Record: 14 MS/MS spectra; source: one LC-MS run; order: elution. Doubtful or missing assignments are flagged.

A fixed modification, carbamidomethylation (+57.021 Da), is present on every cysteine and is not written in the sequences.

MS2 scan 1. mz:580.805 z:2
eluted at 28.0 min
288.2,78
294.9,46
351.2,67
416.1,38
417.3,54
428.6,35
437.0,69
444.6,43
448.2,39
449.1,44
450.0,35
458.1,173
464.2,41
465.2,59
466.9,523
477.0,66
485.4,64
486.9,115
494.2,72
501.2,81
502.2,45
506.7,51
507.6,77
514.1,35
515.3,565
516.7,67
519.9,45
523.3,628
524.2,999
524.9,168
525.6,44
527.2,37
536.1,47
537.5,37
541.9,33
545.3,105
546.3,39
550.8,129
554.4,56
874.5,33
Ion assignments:
288.2 → y2
417.3 → y3
545.3 → y4
523.3 → y8 2+
515.3 → b8 2+
546.3 → y4 isotope
Interpretation: DTNERKERL
Match confidence: confident, 99%
Competing matches: nothing close
Mods: none | Molecular formula: C46H81N17O18 | Matched intensity: 29% | Order taken from the database: T2-R5

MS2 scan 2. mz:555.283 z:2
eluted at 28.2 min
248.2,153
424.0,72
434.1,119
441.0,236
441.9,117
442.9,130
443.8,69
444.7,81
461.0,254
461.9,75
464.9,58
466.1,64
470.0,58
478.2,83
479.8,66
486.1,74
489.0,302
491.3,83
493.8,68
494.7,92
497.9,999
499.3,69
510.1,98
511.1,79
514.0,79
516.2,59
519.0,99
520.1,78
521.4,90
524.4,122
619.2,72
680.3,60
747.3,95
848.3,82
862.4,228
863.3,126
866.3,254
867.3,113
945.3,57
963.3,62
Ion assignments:
248.2 → y2
524.4 → y4
680.3 → y5
866.3 → y7
497.9 → y8 2+
862.4 → b7
963.3 → b8
489.0 → y8-H2O 2+
945.3 → b8-H2O
863.3 → b7 isotope
867.3 → y7 isotope
Interpretation: DKGERFETK
Match confidence: confident, 99%
Competing matches: nothing close
Mods: none | Molecular formula: C47H76N14O17 | Matched intensity: 48% | Order taken from the database: G3-E4, F6-E7

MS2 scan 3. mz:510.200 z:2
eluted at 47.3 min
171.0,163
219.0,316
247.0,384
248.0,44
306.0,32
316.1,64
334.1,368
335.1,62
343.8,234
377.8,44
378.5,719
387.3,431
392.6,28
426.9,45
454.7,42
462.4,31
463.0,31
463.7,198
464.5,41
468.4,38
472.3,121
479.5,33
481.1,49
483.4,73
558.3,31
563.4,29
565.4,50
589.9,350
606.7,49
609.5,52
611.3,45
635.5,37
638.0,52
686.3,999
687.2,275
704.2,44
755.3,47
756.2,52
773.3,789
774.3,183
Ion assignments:
686.3 → y6
343.8 → y6 2+
773.3 → y7
387.3 → y7 2+
247.0 → b2
334.1 → b3
755.3 → y7-H2O
316.1 → b3-H2O
219.0 → a2
306.0 → a3
687.2 → y6 isotope
774.3 → y7 isotope
Interpretation: DMSPSTHNM
Match confidence: probable, 85%
Competing matches: nothing close
Mods: none | Molecular formula: C39H62N12O16S2 | Matched intensity: 62% | Order taken from the database: D1-M2, P4-M9

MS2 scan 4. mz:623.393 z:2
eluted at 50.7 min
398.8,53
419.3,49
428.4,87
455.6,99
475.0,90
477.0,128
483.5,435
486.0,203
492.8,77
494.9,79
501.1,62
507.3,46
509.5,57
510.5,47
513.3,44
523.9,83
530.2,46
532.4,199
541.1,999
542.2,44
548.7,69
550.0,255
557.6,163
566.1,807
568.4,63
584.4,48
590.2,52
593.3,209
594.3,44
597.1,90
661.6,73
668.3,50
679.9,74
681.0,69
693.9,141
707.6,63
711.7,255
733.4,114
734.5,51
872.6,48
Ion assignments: none made
Interpretation: no confident match

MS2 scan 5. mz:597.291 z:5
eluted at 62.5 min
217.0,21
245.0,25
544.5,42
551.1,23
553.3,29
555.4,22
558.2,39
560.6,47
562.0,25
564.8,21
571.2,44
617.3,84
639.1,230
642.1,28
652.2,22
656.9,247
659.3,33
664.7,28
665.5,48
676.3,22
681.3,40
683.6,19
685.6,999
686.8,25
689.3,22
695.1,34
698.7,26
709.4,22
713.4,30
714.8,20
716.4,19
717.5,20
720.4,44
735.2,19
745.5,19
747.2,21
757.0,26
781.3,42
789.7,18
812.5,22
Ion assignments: none made
Interpretation: no confident match

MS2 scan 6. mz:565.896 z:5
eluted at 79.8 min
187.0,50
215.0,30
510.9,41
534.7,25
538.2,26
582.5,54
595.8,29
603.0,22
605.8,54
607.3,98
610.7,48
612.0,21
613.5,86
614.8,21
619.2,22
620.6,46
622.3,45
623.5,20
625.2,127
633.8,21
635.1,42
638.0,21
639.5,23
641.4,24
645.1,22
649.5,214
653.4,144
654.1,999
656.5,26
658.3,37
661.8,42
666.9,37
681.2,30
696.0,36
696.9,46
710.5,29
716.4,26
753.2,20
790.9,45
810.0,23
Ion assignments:
641.4 → y7
696.9 → y14 2+
215.0 → b2
658.3 → b7
607.3 → b18 3+
653.4 → b19 3+
187.0 → a2
613.5 → y18-NH3 3+ or y18-H2O 3+
Interpretation: DVDAVASKGKLLVHAVSEHVENAGVHSG
Match confidence: probable, 90%
Competing matches: nothing close
Mods: none | Molecular formula: C121H197N37O41 | Matched intensity: 19% | Order taken from the database: D1-V2, D3-S7, K8-H14, A15-E18, V20-E21, N22-G28

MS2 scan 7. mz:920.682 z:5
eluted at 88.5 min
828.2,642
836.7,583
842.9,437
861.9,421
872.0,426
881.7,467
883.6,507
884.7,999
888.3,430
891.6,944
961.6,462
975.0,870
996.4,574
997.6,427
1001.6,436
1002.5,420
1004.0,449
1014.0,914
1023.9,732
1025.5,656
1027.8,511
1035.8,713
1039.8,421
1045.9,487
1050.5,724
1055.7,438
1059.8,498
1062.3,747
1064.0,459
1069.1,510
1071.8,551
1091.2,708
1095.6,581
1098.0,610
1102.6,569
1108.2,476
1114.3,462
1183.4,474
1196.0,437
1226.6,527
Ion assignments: none made
Interpretation: unassigned

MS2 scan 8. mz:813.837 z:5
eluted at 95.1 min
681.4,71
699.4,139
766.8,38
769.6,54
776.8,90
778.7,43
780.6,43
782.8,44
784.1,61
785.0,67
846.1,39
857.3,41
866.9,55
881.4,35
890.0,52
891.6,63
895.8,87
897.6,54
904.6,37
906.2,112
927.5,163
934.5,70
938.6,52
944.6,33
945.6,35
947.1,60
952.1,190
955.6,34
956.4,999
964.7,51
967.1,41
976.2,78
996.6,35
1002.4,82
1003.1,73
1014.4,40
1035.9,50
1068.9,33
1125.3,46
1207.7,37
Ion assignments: none made
Interpretation: no peptide assigned

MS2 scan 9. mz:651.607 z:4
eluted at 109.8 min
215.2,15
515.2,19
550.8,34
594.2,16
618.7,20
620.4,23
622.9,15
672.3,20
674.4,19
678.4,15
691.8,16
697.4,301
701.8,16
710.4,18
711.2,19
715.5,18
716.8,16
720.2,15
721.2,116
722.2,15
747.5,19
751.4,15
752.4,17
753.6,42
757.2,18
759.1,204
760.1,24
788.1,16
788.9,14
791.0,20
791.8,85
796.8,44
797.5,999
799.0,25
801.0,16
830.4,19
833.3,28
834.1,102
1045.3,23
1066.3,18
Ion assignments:
1045.3 → y17 2+
697.4 → y17 3+
721.2 → y18 3+
759.1 → y19 3+
Interpretation: DVDNAPVWVRAKKLYETMVQKL
Match confidence: probable, 90%
Competing matches: nothing close
Mods: none | Molecular formula: C118H191N31O33S | Matched intensity: 26% | Order taken from the database: D1-D3, P6-L22

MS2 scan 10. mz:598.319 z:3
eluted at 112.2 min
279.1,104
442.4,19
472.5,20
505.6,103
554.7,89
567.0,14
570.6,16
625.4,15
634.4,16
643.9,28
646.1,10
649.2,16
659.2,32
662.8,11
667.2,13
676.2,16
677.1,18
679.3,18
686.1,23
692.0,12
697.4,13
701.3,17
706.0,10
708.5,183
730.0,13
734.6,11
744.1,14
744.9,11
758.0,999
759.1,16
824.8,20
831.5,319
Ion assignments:
279.1 → y2
659.2 → b12 2+
708.5 → b13 2+
758.0 → b14 2+
505.6 → b14 3+
831.5 → b15 2+
554.7 → b15 3+
Interpretation: DIFDKARAAAPCVVFL
Match confidence: probable, 90%
Competing matches: nothing close
Mods: only the fixed ones | Molecular formula: C82H129N21O22S | Matched intensity: 82% | Order taken from the database: D1-C12

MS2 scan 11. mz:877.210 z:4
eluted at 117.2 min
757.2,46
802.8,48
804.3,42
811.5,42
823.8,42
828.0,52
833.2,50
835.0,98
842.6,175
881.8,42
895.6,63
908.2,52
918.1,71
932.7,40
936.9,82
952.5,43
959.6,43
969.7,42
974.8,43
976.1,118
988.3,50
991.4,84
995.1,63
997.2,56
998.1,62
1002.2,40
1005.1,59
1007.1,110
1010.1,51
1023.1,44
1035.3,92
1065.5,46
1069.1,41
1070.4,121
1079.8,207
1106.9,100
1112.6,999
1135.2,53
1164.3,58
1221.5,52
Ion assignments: none made
Interpretation: not identified

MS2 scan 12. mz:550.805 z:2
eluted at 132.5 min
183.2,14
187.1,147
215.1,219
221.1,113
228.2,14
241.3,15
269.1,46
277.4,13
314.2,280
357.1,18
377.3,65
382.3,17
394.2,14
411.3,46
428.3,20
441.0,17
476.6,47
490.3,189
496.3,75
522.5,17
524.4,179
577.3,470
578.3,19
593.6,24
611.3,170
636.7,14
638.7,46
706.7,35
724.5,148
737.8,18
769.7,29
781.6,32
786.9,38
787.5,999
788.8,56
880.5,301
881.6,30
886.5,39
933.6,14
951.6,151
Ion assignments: none made
Interpretation: no confident match

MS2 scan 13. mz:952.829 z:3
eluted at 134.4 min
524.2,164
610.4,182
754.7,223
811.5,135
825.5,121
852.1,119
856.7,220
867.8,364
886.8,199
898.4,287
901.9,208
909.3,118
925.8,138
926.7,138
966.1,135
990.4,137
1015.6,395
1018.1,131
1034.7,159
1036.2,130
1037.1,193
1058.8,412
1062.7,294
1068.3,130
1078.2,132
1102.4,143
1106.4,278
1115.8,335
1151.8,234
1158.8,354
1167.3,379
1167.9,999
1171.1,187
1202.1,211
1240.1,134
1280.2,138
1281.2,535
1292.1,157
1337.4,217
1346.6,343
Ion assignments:
909.3 → y8
754.7 → b14 2+
867.8 → b16 2+
1167.9 → b22 2+
1281.2 → b24 2+
1346.6 → b25 2+
1058.8 → b20-H2O 2+
1158.8 → b22-H2O 2+
1337.4 → b25-H2O 2+
610.4 → y5 or b6-H2O
Interpretation: DLLSQAEHGLDSQIILLTVSLSPEMF
Match confidence: probable, 90%
Competing matches: nothing close
Mods: none | Molecular formula: C127H206N30O42S | Matched intensity: 39% | Order taken from the database: D1-I14, L17-T18, V19-S22, P23-E24

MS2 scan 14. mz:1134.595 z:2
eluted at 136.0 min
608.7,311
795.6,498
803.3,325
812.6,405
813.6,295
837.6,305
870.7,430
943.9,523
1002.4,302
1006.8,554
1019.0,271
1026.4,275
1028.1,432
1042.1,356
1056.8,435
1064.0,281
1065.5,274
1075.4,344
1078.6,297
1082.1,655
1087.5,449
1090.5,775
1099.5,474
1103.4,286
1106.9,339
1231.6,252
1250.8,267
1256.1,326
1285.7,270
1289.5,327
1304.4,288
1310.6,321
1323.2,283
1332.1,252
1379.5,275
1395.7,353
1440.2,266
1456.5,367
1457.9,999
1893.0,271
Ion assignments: none made
Interpretation: none found

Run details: The sample under study is from Schizosaccharomyces pombe OY26. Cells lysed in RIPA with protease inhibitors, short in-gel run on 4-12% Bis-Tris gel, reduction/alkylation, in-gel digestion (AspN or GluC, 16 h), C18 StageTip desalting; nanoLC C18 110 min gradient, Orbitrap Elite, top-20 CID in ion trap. The sample: strain: oy26; material: whole cell lysate; extract: in-gel digest with AspN. enzyme=Asp-N. Fragmentation: CID; instrument: LTQ Orbitrap Elite. Low-resolution MS/MS; allow 0.5 m/z on fragment masses.